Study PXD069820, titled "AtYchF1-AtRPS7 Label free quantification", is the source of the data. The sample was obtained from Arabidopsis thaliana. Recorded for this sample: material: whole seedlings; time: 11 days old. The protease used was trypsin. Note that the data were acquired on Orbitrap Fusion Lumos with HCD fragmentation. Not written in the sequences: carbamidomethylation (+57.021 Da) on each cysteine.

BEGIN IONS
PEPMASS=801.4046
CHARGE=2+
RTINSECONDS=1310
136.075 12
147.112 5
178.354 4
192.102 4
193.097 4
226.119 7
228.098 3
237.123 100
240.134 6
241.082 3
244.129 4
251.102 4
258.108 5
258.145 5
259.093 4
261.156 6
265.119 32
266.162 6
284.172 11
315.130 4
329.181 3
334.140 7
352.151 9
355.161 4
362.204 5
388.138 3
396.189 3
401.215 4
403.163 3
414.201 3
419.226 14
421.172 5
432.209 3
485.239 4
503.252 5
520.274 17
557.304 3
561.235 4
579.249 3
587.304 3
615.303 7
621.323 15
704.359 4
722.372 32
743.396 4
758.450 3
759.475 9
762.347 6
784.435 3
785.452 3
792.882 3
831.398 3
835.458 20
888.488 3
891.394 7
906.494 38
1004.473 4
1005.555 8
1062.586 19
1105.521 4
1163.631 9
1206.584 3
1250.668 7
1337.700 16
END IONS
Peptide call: TYSSTGVAITTTGTNK
Estimated confidence: 99%
Also possible: none in contention
PTMs: none | Share of listed intensity explained: 75% | Backbone bonds with an ion: 14 of 15 | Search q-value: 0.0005 | Neutral mass: 1600.795 Da
Ions assigned: immonium Y (136.075) | y1 (147.112) | a2 (237.123) | int TGV-H2O (240.134) | y2-NH3 (244.129) | int YS (251.102) | int TGV (258.145) | y2 (261.156) | b2 (265.119) | int TGVA (329.181) | b3-H2O (334.140) | b3 (352.151) | y3 (362.204) | y4-H2O (401.215) | y4 (419.226) | b4-H2O (421.172) | y5-NH3 (503.252) | y5 (520.274) | b6-H2O (579.249) | y6 (621.323) | y7-H2O (704.359) | y7 (722.372) | prec-NH3²⁺ (792.882) | y8 (835.458) | y9-H2O (888.488) | y9 (906.494) | y10 (1005.555) | y11 (1062.586) | y12 (1163.631) | y13 (1250.668) | y14 (1337.700)